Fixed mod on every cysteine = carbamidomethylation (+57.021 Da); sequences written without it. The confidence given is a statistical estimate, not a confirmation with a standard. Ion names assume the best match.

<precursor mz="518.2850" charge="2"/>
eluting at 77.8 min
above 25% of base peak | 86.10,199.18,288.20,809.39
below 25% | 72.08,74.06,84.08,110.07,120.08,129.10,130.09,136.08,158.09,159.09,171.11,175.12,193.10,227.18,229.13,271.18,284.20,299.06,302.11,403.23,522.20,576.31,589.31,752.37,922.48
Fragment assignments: {"y1 +R": 175.12, "y2 +I": 288.20, "y3 +D": 403.23, "y4 +W": 589.31, "y5 +Y": 752.37, "y6 +G": 809.39, "y7 +L": 922.48, "b2 +IL": 227.18, "b3 +G": 284.20, "y1-NH3": 158.09, "y2-NH3": 271.18, "a2": 199.18, "int LG": 171.11, "int WD": 302.11, "int GYWD": 522.20, "immonium L/I": 86.10, "immonium Y": 136.08, "immonium W": 159.09}
Likeliest peptide: ILGYWDIR
Match probability: 99%
Mods: none
Elemental formula: C50H74N12O12
Calculated mass: 1034.5549 Da
Error: +0.5 ppm
Intensity explained: 91%
Bond coverage: 7 of 7
Neutral mass: 1034.555 Da
Peptide ends: one end was not made by the enzyme
Residues the ladder does not order: none

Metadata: Digestion protease: trypsin. Measurements were performed with Q Exactive as the instrument.